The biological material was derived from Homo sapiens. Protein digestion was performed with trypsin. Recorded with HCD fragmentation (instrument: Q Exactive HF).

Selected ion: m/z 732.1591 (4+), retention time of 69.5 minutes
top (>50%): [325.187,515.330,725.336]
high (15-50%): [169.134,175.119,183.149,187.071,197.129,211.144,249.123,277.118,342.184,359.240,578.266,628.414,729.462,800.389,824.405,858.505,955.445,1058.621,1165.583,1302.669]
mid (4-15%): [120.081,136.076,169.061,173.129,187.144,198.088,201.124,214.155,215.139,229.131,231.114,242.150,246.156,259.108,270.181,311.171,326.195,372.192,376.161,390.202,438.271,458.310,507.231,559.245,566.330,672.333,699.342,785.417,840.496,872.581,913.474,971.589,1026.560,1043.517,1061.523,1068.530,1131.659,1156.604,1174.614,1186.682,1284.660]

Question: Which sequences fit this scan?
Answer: EFLLTGREDLQPVQIQSLETLGVLAR, 0.99

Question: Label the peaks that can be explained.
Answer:
120.081,imm(F)
169.134,internal-PV-CO
173.129,internal-SL-CO
175.119,y1
187.144,internal-LT-CO
197.129,internal-PV
201.124,internal-SL
214.155,internal-LQ-CO
215.139,internal-LT
229.131,y2-NH3
242.150,internal-LQ
246.156,y2
249.123,a2
259.108,b2-H2O
270.181,internal-LGV
277.118,b2
325.187,internal-QPV
359.240,y3
372.192,b3-H2O
390.202,b3
438.271,internal-LQPV
458.310,y4
515.330,y5
566.330,internal-PVQIQ
628.414,y6
729.462,y7
840.496,y8-H2O
858.505,y8
971.589,y9
1043.517,b9-H2O
1058.621,y10
1061.523,b9
1156.604,b10-H2O
1174.614,b10
1186.682,y11
1284.660,b11-H2O
1302.669,b11

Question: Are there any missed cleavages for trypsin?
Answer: The number of missed sites is 1: after R7.

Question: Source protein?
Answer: Importin-4 (IPO4, Q8TEX9), residues 528 to 553.